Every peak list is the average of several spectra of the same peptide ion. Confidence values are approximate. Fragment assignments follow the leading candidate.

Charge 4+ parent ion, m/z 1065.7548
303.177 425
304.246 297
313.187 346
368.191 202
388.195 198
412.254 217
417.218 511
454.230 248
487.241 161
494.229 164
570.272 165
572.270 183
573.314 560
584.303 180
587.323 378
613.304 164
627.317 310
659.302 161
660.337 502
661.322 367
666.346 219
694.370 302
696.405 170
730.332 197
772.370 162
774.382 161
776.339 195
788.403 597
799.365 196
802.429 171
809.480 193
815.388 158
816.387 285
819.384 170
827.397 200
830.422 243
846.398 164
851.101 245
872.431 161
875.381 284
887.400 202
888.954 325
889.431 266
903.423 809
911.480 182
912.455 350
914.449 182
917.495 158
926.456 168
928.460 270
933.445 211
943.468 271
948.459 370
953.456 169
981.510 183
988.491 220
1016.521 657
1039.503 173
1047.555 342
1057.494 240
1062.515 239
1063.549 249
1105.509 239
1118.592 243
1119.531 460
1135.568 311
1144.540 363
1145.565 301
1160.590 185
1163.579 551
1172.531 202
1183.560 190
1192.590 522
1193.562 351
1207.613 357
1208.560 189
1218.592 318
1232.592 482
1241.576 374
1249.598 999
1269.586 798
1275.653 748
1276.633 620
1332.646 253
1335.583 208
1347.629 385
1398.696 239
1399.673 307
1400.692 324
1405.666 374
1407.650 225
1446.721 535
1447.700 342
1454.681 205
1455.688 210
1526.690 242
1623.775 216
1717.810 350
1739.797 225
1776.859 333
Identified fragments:
y2+: 303.18
y3+: 417.22
y5+: 573.31
y6+: 660.34
y7+: 788.40
y8+: 903.42
y9+: 1016.52
y10+: 1163.58
y12+: 1405.67
y14+: 1623.78
y23++: 1249.60
b6+: 572.27
b8+: 816.39
b11+: 1145.57
b12+: 1232.59
y21-NH3++: 1135.57
y22-NH3++: 1192.59
b4-H2O+: 368.19
b8-NH3+: 799.37
Suggested sequence: NASLGEMITN(+0.98)LSGMGVSVPNGFATTADAFNQFLDQSGVNQR
Certainty: 50%
Runners-up: NASLGEMITNLSGMGVSVPN(+0.98)GFATTADAFNQFLDQSGVNQR 40%
Source protein: Phosphoenolpyruvate synthase (ppsA, P23538)
Species: Escherichia coli

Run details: Species sampled: Escherichia coli. Fragmentation: HCD.